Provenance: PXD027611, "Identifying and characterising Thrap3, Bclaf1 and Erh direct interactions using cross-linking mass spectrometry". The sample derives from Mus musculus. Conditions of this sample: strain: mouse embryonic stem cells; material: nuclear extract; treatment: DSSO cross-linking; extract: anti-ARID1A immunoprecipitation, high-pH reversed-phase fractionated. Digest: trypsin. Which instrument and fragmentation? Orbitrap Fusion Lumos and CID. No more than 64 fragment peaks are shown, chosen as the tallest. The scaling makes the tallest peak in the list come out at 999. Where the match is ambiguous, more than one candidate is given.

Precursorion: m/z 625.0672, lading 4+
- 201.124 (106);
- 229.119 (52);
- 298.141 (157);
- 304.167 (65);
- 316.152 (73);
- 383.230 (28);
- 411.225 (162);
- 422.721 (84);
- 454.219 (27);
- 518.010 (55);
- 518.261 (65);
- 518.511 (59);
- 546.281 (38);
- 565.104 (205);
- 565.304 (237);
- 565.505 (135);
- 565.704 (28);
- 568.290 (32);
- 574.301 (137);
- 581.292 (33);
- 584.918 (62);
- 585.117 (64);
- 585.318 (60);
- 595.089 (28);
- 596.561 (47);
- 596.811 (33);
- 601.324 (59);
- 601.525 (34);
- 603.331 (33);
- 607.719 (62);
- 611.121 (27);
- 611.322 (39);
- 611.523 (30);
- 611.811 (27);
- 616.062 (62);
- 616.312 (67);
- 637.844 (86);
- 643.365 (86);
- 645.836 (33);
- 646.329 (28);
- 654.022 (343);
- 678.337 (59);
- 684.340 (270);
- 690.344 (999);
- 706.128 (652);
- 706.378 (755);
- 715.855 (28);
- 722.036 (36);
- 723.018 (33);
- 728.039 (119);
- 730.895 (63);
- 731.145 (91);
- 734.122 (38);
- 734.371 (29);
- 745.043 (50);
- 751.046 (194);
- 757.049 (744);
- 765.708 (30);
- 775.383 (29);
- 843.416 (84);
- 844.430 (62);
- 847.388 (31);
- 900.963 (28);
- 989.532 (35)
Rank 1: DLSLPVMSRPHFGLDRDDDRR (90%)
Calculated mass: 2496.2292 Da | Matched intensity: 34% | Backbone bonds with an ion: 6 of 20 | Organism: Mus musculus | Neutral mass: 2496.240 Da
Peak annotations:
- 201.124 (106) a2;
- 229.119 (52) b2;
- 298.141 (157) b3-H2O;
- 304.167 (65) ?;
- 316.152 (73) b3;
- 383.230 (28) ?;
- 411.225 (162) b4-H2O;
- 422.721 (84) ?;
- 454.219 (27) ?;
- 518.010 (55) ?;
- 518.261 (65) ?;
- 518.511 (59) ?;
- 546.281 (38) y18^4+;
- 565.104 (205) ?;
- 565.304 (237) ?;
- 565.505 (135) ?;
- 565.704 (28) ?;
- 568.290 (32) ?;
- 574.301 (137) ?;
- 581.292 (33) y14^3+;
- 584.918 (62) ?;
- 585.117 (64) ?;
- 585.318 (60) ?;
- 595.089 (28) ?;
- 596.561 (47) ?;
- 596.811 (33) ?;
- 601.324 (59) ?;
- 601.525 (34) ?;
- 603.331 (33) ?;
- 607.719 (62) ?;
- 611.121 (27) ?;
- 611.322 (39) ?;
- 611.523 (30) ?;
- 611.811 (27) ?;
- 616.062 (62) ?;
- 616.312 (67) ?;
- 637.844 (86) ?;
- 643.365 (86) ?;
- 645.836 (33) ?;
- 646.329 (28) b17^3+;
- 654.022 (343) ?;
- 678.337 (59) ?;
- 684.340 (270) ?;
- 690.344 (999) y17^3+;
- 706.128 (652) ?;
- 706.378 (755) ?;
- 715.855 (28) ?;
- 722.036 (36) ?;
- 723.018 (33) b19^3+;
- 728.039 (119) y18^3+;
- 730.895 (63) ?;
- 731.145 (91) ?;
- 734.122 (38) ?;
- 734.371 (29) ?;
- 745.043 (50) ?;
- 751.046 (194) ?;
- 757.049 (744) y19^3+;
- 765.708 (30) ?;
- 775.383 (29) ?;
- 843.416 (84) ?;
- 844.430 (62) ?;
- 847.388 (31) ?;
- 900.963 (28) ?;
- 989.532 (35) ?